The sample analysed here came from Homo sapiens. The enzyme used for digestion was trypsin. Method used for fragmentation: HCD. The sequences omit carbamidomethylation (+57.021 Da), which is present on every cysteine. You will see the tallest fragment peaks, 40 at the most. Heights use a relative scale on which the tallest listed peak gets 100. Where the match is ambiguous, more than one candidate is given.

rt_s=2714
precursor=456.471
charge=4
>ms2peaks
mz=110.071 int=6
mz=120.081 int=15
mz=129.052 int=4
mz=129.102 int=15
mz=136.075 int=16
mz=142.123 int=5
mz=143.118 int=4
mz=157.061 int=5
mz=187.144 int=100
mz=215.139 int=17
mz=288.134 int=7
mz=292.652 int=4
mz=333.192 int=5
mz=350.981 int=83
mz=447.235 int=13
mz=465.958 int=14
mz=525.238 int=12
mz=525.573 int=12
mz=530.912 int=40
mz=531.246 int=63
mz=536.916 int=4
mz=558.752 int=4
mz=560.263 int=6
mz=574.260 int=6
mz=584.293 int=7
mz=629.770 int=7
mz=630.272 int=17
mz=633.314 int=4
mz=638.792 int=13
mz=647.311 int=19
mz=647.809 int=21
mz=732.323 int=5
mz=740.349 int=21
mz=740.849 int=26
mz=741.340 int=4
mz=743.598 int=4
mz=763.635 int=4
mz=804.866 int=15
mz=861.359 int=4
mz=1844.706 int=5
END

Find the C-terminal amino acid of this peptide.
The residue is lysine (K).

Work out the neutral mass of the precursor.
The expression (m/z − 1.00728) × 4 evaluates to 1821.855 Da.

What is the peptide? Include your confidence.
TIEWYRENFHNWK, probability 0.99

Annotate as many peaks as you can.
333.19	y2
447.24	y3
584.29	y4
292.65	y4²⁺
647.31	y9²⁺
740.35	y10²⁺
804.87	y11²⁺
536.92	y11³⁺
215.14	b2
129.10	y1-H2O
638.79	y9-NH3²⁺
187.14	a2
110.07	imm H
120.08	imm F
136.08	imm Y
647.81	y9²⁺ iso1
740.85	y10²⁺ iso1